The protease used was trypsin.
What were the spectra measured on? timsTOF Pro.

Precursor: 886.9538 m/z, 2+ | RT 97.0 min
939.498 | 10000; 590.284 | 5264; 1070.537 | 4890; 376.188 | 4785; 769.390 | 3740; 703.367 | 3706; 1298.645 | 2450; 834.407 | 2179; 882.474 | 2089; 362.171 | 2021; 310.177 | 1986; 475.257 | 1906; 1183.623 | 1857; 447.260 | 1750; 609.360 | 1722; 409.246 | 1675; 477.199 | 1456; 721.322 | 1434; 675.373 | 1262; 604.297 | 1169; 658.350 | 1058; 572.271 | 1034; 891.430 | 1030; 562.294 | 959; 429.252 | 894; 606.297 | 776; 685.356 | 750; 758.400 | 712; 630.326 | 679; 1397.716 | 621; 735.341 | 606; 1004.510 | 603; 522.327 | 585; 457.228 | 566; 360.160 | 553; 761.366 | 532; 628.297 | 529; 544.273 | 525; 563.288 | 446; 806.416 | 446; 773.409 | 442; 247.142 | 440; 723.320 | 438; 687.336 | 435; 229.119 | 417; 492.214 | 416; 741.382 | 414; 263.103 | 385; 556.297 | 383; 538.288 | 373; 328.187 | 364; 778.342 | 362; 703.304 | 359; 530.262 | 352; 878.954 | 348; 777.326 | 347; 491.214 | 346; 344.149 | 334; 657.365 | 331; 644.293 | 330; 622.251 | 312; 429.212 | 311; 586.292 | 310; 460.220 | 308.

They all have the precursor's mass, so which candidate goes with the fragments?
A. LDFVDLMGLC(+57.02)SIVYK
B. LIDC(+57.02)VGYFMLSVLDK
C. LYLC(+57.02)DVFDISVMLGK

A, namely LDFVDLMGLC(+57.02)SIVYK. Tally of matched b and y ions: 19 for A, 0 for B and 0 for C.

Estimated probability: 99%
Ion assignments: 310.18 (y2), 409.25 (y3), 522.33 (y4), 609.36 (y5), 769.39 (y6), 882.47 (y7), 939.50 (y8), 1070.54 (y9), 1183.62 (y10), 1298.65 (y11), 1397.72 (y12), 229.12 (b2), 376.19 (b3), 475.26 (b4), 590.28 (b5), 703.37 (b6), 834.41 (b7), 891.43 (b8), 1004.51 (b9), 572.27 (b5-H2O), 685.36 (b6-H2O), 447.26 (a4), 675.37 (a6), 806.42 (a7), 247.14 (FV internal), 263.10 (DF internal), 328.19 (VDL internal), 360.16 (DLM internal), 362.17 (DFV internal), 460.22 (C(+57.02)SIV internal), 477.20 (DFVD internal)